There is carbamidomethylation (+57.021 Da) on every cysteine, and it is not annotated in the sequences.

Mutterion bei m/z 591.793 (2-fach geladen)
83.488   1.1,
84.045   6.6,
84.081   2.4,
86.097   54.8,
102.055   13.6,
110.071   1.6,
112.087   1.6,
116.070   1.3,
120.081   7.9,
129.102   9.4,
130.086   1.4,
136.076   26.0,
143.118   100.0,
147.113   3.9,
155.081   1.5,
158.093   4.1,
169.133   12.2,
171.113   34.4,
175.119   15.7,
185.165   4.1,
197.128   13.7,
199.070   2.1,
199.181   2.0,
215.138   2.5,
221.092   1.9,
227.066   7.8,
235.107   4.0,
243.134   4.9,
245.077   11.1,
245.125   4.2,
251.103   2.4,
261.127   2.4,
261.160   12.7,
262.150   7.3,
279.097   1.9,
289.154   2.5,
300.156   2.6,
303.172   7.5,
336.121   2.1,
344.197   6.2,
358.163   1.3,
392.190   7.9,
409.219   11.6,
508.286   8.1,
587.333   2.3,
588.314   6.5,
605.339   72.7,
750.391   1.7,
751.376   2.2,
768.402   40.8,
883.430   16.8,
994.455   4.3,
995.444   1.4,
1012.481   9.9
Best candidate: GLEDYPVFSR - 0.99
PTMs: none
Theoretical neutral mass: 1181.5717 Da
Share of listed intensity explained: 91%
Bonds covered: 8 of 9
Order not fixed by the main ion series: G1-L2
Interpreted peaks:
mz,ion
84.045,imm. E-H2O
86.097,imm. L/I
102.055,imm. E
112.087,imm. R-NH3
120.081,imm. F
136.076,imm. Y
143.118,a2
158.093,y1-NH3
169.133,int(PV-CO)
171.113,b2
175.119,y1
197.128,int(PV)
215.138,int(LE-CO)
227.066,int(ED-H2O)
235.107,int(FS)
243.134,int(LE)
245.077,int(ED)
245.125,y2-NH3
251.103,int(DY-CO)
262.150,y2
279.097,int(DY)
300.156,b3
303.172,y5++
344.197,int(PVF)
392.190,y3-NH3
409.219,y3
508.286,y4
587.333,y5-H2O
588.314,y5-NH3
605.339,y5
750.391,y6-H2O
751.376,y6-NH3
768.402,y6
883.430,y7
994.455,y8-H2O
995.444,y8-NH3
1012.481,y8

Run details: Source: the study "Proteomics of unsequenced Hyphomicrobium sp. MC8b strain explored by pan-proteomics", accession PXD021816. In terms of species, the sample is from Hyphomicrobium sp. MC8b. Protein digestion was performed with trypsin. Mass spectrometer: Q Exactive HF.